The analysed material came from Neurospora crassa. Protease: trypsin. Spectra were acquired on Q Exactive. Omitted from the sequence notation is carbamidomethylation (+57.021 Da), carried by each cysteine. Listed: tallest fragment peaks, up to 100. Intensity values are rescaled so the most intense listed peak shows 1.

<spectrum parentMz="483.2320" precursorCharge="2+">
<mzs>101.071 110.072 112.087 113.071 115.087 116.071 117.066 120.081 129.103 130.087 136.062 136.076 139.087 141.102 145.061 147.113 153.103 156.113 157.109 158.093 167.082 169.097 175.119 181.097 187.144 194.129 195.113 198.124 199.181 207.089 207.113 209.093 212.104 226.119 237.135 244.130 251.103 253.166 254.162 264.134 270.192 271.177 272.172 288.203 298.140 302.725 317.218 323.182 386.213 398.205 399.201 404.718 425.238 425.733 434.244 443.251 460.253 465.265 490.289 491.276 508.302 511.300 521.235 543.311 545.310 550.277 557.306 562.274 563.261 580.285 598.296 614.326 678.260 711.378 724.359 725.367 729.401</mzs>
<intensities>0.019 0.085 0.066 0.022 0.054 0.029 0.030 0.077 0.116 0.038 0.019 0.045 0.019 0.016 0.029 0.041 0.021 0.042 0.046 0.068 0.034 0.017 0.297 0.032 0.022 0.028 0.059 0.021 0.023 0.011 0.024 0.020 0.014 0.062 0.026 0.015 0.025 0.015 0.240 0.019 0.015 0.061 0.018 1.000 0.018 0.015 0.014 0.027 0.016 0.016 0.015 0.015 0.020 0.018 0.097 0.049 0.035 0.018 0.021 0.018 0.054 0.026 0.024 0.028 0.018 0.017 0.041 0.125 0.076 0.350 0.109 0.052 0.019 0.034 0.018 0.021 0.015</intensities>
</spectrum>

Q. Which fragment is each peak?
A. 175.119: y1 +R; 288.203: y2 +I; 545.310: y5 +AAD; 254.162: b2 +RP; 678.260: b6; 157.109: y1-H2O; 158.093: y1-NH3; 270.192: y2-H2O; 271.177: y2-NH3; 614.326: y6-H3PO4; 711.378: y7-H3PO4; 237.135: b2-NH3; 323.182: b3-H3PO4; 580.285: b6-H3PO4; 434.244: parent-H3PO4(2+); 112.087: immonium R-NH3

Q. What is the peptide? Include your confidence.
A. RPS(ph)AADIR
Match probability: 99%

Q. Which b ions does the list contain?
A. b2 and b6.

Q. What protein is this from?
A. Polarized growth protein Boi2 (NCU06648, Q7S7I3), residues 374 to 381.